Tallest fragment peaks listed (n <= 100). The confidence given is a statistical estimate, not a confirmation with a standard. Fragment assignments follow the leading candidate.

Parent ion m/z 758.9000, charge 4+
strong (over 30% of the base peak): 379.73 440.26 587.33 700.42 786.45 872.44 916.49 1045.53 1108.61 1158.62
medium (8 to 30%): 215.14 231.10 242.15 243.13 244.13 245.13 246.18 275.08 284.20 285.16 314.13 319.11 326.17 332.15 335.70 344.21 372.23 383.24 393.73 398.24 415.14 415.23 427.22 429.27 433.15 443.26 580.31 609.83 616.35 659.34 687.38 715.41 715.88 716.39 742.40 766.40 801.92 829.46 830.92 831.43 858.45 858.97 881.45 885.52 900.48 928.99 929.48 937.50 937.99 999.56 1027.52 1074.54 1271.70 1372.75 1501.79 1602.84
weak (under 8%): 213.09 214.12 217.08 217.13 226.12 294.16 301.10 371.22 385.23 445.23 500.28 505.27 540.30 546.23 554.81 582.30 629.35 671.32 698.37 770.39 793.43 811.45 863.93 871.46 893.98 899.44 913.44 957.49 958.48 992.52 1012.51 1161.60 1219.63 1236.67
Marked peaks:
mz,ion
246.18,y(2) +VK
383.24,y(3) +H
440.26,y(4) +G
587.33,y(5) +F
700.42,y(6) +L
829.46,y(7) +E
415.23,y(7)(2+)
916.49,y(8) +S
1045.53,y(9) +E
1158.62,y(10) +L
1271.70,y(11) +L
1372.75,y(12) +T
1501.79,y(13) +E
1602.84,y(14) +T
801.92,y(14)(2+)
858.45,y(15)(2+) +L
893.98,y(16)(2+) +A
937.50,y(17)(2+) +S
1074.54,y(19)(2+) +NC[+57.0215]
244.13,b(2) +KD
372.23,b(3) +K
616.35,b(5) +PF
715.41,b(6) +V
786.45,b(7) +A
393.73,b(7)(2+)
885.52,b(8) +V
443.26,b(8)(2+)
999.56,b(9) +N
500.28,b(9)(2+)
659.34,b(12)(2+) +C[+57.0215]SA
715.88,b(13)(2+) +L
766.40,b(14)(2+) +T
830.92,b(15)(2+) +E
881.45,b(16)(2+) +T
937.99,b(17)(2+) +L
811.45,y(7)-18
1027.52,y(9)-18
742.40,y(13)-18(2+)
226.12,b(2)-18
872.44,b(16)-18(2+)
928.99,b(17)-18(2+)
929.48,b(17)-17(2+)
213.09,int TE-18
214.12,int VN
215.14,int LT
217.08,int ES
217.13,int PF-28
231.10,int TE
243.13,int LE
245.13,int PF
275.08,int NC[+57.0215]
285.16,int AVN
294.16,int GHV
301.10,int C[+57.0215]SA-18
314.13,int TET-18
319.11,int C[+57.0215]SA
332.15,int TET
433.15,int NC[+57.0215]SA
445.23,int LTET
Peptide: KDKPFVAVNC[+57.0215]SALTETLLESELFGHVK (prob. 99%)
Mods: carbamidomethylation on C10
Chemical formula: C136H218N34O42S
Calculated mass: 3031.5689 Da
Error: +0.7 ppm
Explained intensity: 71%
Source protein: DNA-binding reponse regulator HsfA (hsfA, Q1D1F9)
Protein's organism: Myxococcus xanthus
Measured neutral mass: 3031.571 Da
Order not fixed by the main ion series: K1-D2, P4-F5, V26-K27

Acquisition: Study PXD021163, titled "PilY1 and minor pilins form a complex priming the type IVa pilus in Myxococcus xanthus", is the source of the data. The sample material stems from Myxococcus xanthus DK 1622. Recorded for this sample: strain: DK1622 derivative. Proteins were subjected to digestion with trypsin. Data were collected on Q Exactive.